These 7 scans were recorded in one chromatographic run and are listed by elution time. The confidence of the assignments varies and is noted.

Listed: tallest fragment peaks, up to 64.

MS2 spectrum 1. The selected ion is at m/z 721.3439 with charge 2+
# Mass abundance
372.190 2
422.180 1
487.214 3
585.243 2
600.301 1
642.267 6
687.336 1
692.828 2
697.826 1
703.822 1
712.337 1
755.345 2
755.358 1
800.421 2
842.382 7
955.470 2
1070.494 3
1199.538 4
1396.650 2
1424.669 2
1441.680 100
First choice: GK(+57.02)EDLSLGYSC(+57.02)R (0.70)
Marked peaks: y3 (422.180), y4 (585.243), y5 (642.267), y6 (755.345), y7 (842.382), y8 (955.470), y9 (1070.494), y10 (1199.538), y11^2+ (692.828), b3 (372.190), b4 (487.214), b5 (600.301), b6 (687.336), b7 (800.421), precursor-H2O^2+ (712.337), precursor (1441.680)

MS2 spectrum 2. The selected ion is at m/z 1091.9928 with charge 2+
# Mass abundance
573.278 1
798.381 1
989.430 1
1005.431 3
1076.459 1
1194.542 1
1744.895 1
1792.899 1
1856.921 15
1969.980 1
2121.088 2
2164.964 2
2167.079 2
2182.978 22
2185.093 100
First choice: AAAMTVANETFAPEGGDM(+15.99)DIR (0.30) / AAAM(+15.99)TVANETFAPEGGDMDIR (0.25)
The peaks do not settle the modification site.
Marked peaks (best match): y9 (1005.431), y10 (1076.459), precursor (2182.978)

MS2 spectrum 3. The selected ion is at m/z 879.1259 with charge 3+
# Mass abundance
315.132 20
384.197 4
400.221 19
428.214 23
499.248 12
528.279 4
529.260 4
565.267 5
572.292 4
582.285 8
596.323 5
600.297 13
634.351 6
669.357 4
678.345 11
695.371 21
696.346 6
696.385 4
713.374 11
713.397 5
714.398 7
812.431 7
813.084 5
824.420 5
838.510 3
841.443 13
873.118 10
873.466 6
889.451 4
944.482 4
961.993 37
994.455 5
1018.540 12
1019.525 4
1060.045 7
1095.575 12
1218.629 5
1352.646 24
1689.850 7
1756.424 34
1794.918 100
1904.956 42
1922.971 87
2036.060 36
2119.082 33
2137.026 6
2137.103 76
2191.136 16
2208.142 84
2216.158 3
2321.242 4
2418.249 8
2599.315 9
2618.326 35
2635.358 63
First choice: AENIATIQPLITW(+15.99)VDTEHNAVQR (0.25) / AENIATIQPLITWVDTEH(+15.99)NAVQR (0.10)
The peaks do not settle the modification site.
Marked peaks (best match): y15 (1794.918), y16 (1922.971), y16^2+ (961.993), y17 (2036.060), y17^2+ (1018.540), y18 (2137.103), y19 (2208.142), y20 (2321.242), y21^3+ (812.431), b3 (315.132), b4 (428.214), b5 (499.248), b6 (600.297), b7 (713.374), b8 (841.443), y11-H2O (1352.646), y15-NH3^2+ (889.451), y16-H2O (1904.956), y18-H2O (2119.082), y18-H2O^2+ (1060.045), y19-NH3 (2191.136), y19-H2O^2+ (1095.575), y21-NH3 (2418.249), b6-H2O (582.285), b7-H2O (695.371), b8-NH3 (824.420), a4 (400.221), precursor-H2O^3+ (873.118), precursor (2635.358)

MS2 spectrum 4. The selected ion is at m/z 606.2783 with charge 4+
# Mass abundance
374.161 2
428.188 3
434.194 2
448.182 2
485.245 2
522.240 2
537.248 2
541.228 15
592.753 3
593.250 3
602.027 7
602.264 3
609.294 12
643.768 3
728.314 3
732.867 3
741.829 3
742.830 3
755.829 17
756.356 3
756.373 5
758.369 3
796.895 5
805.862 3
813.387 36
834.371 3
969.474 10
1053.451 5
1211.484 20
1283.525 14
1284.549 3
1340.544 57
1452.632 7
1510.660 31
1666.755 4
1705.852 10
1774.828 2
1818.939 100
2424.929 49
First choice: RDN(+0.98)GHQGEWMAGLGVGFNFGGSK (0.80)
Marked peaks: y6 (609.294), y7 (756.373), y8 (813.387), y10 (969.474), y10^2+ (485.245), b8^2+ (448.182), b9^2+ (541.228), b11 (1283.525), b12 (1340.544), b14 (1510.660), b14^2+ (755.829), b15^3+ (537.248), b16 (1666.755), precursor-NH3^4+ (602.027)

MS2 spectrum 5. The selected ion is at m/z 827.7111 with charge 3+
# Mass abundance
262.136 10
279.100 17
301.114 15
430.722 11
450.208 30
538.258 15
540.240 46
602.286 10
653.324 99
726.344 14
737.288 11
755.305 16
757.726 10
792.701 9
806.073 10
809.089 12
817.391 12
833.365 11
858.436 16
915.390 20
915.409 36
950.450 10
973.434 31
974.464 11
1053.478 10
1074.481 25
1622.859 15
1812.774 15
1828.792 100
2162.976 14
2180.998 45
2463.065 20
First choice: GGGEPAAIYFDNSQTGW(+3.99)YLGMDK (0.40)
Marked peaks: y2 (262.136), y4 (450.208), y6 (726.344), y8 (973.434), y9 (1074.481), y14^2+ (833.365), y15 (1828.792), y19 (2180.998), b4 (301.114), b7 (540.240), b8 (653.324), y19-H2O (2162.976)

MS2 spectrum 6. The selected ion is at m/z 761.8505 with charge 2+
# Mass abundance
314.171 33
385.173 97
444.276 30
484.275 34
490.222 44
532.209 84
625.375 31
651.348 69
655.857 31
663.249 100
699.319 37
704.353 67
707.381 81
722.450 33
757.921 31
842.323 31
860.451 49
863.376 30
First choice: (+27.99)-GELGM(+15.99)MVGTLEEGR (0.35) / (+27.99)-GELGMM(+15.99)VGTLEEGR (0.05)
The peaks do not settle the modification site.
Marked peaks (best match): y4 (490.222), y6 (704.353), y8 (860.451), b4 (385.173), b5 (532.209), b6 (663.249)

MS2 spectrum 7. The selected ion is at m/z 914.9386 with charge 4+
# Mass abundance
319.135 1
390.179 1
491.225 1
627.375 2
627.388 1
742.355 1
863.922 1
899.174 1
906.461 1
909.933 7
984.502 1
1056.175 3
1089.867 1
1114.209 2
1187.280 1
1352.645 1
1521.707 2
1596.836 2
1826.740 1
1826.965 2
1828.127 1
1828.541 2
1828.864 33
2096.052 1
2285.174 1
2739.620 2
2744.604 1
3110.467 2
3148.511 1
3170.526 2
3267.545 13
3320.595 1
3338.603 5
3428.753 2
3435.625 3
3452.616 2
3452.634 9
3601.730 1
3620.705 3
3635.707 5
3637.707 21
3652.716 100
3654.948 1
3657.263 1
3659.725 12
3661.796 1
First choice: GFNATGEH(+15.99)ETISYHEELESIQEHIFDPLLER (0.20) / GFNATGEHETISYH(+15.99)EELESIQEHIFDPLLER (0.20)
The peaks do not settle the modification site.
Marked peaks (best match): y5 (627.388), y13 (1596.836), y16^2+ (984.502), y26^3+ (1056.175), y27 (3267.545), y27^3+ (1089.867), y28 (3338.603), y29 (3452.616), b3 (319.135), b4 (390.179), b5 (491.225), y26-H2O (3148.511), y28-H2O (3320.595), y29-NH3 (3435.625), precursor^2+ (1828.864)

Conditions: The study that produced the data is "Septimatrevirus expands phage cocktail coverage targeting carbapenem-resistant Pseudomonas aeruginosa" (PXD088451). Proteins were proteolysed with trypsin. Instrument | timsTOF HT.